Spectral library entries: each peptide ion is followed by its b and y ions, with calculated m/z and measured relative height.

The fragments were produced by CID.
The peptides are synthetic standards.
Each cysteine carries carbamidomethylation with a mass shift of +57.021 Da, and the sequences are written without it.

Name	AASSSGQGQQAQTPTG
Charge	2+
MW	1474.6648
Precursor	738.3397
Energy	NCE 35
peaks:
1202.540|100 "b13", 1101.492|92 "b12", 274.140|50 "y3", 375.187|49 "y4", 902.396|42 "b10", 702.342|32 "y7", 774.338|30 "b9", 646.279|29 "b8",
574.283|27 "y6", 887.422|26 "y9", 973.433|23 "b11", 589.258|13 "b7", 503.246|11 "y5", 1246.566|10 "y13", 1159.534|8 "y12", 1072.502|7 "y11",
1015.480|5 "y10", 404.178|4 "b5", 317.146|2 "b4", 830.400|2 "y8", 230.114|1 "b3", 461.199|1 "b6"

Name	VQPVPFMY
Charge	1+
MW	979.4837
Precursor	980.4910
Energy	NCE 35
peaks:
753.364|100 "y6", 557.243|77 "y4", 799.417|19 "b7", 424.255|4 "b4", 313.122|3 "y2", 668.377|3 "b6"

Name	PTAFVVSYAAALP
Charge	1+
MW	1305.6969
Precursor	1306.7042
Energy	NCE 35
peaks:
1007.520|100 "b10", 615.350|29 "b6", 936.483|17 "b9", 890.498|14 "y9", 791.430|8 "y8", 516.282|7 "b5", 865.445|7 "b8", 605.329|3 "y6",
702.382|3 "b7", 417.213|2 "b4", 692.361|1 "y7"